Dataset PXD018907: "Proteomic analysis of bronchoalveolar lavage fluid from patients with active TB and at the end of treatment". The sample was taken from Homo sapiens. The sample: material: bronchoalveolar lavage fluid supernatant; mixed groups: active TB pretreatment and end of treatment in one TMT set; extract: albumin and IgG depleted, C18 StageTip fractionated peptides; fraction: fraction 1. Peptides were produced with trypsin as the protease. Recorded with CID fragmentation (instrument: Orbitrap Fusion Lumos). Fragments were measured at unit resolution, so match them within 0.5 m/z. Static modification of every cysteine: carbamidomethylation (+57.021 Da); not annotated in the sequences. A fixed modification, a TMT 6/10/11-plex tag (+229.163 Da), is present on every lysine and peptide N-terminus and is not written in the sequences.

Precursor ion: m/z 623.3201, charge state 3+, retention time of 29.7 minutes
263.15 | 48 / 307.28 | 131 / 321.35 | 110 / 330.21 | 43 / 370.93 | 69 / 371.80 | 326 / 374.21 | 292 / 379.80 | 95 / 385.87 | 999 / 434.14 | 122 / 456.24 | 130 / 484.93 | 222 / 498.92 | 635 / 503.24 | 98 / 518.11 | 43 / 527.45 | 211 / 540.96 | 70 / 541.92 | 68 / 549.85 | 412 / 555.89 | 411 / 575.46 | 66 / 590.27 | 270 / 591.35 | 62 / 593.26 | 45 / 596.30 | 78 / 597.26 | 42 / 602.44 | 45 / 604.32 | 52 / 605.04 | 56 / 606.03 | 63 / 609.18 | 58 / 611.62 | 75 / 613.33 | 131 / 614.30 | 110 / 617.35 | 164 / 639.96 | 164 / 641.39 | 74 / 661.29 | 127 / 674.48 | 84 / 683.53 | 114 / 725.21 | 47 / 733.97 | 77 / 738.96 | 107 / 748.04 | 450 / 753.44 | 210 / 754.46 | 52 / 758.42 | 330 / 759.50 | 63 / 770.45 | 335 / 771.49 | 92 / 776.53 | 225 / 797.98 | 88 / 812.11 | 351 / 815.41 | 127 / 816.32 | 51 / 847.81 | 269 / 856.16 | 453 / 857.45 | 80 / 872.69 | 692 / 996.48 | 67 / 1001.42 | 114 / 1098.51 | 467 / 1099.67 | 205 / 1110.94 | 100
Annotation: 321.35 is b4²⁺; 374.21 is y4; 379.80 is y8²⁺; 385.87 is b5²⁺; 456.24 is b2-NH3; 498.92 is b7²⁺; 503.24 is y5; 527.45 is b8²⁺; 549.85 is y12²⁺; 555.89 is b9²⁺; 590.27 is y6; 591.35 is y6+i; 604.32 is b10²⁺; 617.35 is precursor-H2O³⁺; 639.96 is b11²⁺; 641.39 is b4; 661.29 is y7; 674.48 is b12-H2O²⁺; 683.53 is b12²⁺; 738.96 is b13-H2O²⁺; 748.04 is b13²⁺; 753.44 is b5-NH3; 754.46 is b5-NH3+i; 758.42 is y8; 759.50 is y8+i; 770.45 is b5; 771.49 is b5+i; 776.53 is b14²⁺; 812.11 is b15²⁺; 815.41 is y9; 816.32 is y9+i; 847.81 is b16²⁺; 996.48 is b7; 1001.42 is y11; 1098.51 is y12; 1099.67 is y12+i
Best match: RSPAEPEGGPASEGAAR
How sure: 0.99
Modifications: only the fixed ones | Chemical formula: C74[13C]4H127N24[15N]O28 | Precursor error: -0.1 ppm | Share of listed intensity explained: 70% | Bonds covered: 13 of 16 | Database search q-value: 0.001 | From protein: Macrophage colony-stimulating factor 1 (CSF1, P09603) | Protein positions: 450-466 | Order taken from the database: R1-A4